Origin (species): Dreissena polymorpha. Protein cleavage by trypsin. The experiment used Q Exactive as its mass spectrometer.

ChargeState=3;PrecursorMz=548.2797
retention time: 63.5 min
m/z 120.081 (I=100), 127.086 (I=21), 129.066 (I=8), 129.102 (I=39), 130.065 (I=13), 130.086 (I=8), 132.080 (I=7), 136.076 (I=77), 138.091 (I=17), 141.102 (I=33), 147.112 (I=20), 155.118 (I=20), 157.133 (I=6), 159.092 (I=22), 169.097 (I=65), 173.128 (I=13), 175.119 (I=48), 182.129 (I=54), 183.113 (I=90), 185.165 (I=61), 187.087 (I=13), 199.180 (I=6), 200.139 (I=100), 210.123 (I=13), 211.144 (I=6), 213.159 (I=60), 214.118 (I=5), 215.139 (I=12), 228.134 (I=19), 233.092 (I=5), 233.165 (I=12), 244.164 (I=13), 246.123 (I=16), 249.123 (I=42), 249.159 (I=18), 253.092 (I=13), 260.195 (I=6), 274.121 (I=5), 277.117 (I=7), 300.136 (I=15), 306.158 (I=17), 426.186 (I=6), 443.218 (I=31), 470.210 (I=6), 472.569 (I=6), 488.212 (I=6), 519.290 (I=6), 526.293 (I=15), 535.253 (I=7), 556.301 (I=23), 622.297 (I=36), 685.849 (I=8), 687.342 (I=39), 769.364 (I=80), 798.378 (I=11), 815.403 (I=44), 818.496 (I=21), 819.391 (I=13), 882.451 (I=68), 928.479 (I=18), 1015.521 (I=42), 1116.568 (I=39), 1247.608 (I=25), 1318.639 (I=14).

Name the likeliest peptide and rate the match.
QVPAMTSLQMLHMR, probability 99%

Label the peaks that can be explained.
  175.119 y1+
  200.139 a2+
  210.123 b2-H2O+
  228.134 b2+
  300.136 internal PAM
  306.158 y2+
  426.186 y3-NH3+
  443.218 y3+
  472.569 y12+++
  556.301 y4+
  687.342 y5+
  798.378 y6-NH3+
  815.403 y6+
  928.479 y7+
  1015.521 y8+
  1116.568 y9+
  1247.608 y10+
  1318.639 y11+